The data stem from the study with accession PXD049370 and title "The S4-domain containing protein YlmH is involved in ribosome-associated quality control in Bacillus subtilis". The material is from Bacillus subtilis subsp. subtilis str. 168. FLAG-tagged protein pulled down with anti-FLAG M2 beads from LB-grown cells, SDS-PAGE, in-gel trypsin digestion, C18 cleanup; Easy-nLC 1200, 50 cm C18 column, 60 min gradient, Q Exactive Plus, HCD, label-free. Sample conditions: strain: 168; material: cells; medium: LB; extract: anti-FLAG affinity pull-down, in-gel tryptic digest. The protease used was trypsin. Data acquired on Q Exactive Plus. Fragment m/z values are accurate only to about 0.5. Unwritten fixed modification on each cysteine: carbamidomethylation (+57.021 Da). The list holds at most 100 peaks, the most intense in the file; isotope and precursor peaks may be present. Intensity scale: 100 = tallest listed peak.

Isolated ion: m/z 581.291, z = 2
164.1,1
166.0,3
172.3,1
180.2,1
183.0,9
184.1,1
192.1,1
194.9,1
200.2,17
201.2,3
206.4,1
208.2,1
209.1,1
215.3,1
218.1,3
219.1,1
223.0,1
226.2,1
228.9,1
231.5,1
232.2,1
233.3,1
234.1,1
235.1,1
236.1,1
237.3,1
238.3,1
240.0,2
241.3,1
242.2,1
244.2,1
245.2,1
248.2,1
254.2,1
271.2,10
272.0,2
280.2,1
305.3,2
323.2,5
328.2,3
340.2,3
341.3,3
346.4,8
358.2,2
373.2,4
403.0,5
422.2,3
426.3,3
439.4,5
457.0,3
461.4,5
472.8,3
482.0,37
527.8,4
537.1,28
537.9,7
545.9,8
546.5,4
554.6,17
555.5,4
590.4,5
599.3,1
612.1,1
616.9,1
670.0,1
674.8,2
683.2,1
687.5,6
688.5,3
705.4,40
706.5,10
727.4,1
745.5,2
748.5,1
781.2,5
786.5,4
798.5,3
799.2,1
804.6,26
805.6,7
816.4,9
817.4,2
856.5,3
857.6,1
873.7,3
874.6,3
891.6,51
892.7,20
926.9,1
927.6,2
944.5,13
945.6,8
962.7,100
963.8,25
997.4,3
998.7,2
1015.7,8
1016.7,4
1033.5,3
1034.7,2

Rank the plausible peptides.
{"AQASVDEDKAK": "99%"}

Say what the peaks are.
183.0	b2-17
200.2	b2
218.1	y2
271.2	b3
340.2	b4-18
346.4	y3
358.2	b4
439.4	b5-18
461.4	y4
482.0	y9^2+
537.1	y10-18^2+
545.9	y10^2+
590.4	y5
687.5	y6-18
705.4	y6
706.5	y6 M+1
786.5	y7-18
798.5	b8-18
804.6	y7
805.6	y7 M+1
816.4	b8
817.4	b8 M+1
891.6	y8
892.7	y8 M+1
944.5	b9
945.6	b9 M+1
962.7	y9
963.8	y9 M+1
997.4	b10-18
1015.7	b10
1016.7	b10 M+1